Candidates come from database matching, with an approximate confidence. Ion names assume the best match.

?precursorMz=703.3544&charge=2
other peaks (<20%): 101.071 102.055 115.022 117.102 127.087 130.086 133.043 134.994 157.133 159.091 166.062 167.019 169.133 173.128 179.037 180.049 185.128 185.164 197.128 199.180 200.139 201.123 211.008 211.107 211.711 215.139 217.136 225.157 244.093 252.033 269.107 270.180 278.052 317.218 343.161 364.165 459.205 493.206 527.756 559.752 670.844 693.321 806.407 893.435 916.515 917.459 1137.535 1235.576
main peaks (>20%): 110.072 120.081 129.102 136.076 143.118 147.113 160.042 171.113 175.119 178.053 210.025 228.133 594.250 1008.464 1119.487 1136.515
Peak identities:
101.07 Q immonium
102.06 E immonium
129.10 y1-H2O
130.09 y1-NH3
133.04 C(cam) immonium
143.12 a2
147.11 y1
171.11 b2
270.18 b3
343.16 int(VQD)
364.17 y3
493.21 y4
559.75 y10-H2O++
594.25 y5
693.32 y6
806.41 y7
893.44 y8
1008.46 y9
1119.49 y10-NH3
1136.52 y10
1235.58 y11
Candidate: AVVQDSLVTEGC(+57.02)K - almost certain
Modified residues: carbamidomethylation on C12
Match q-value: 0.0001
Observed mass: 1404.694 Da

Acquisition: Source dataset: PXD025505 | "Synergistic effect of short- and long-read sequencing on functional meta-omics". Digestion was done with trypsin. The data come from Q Exactive HF.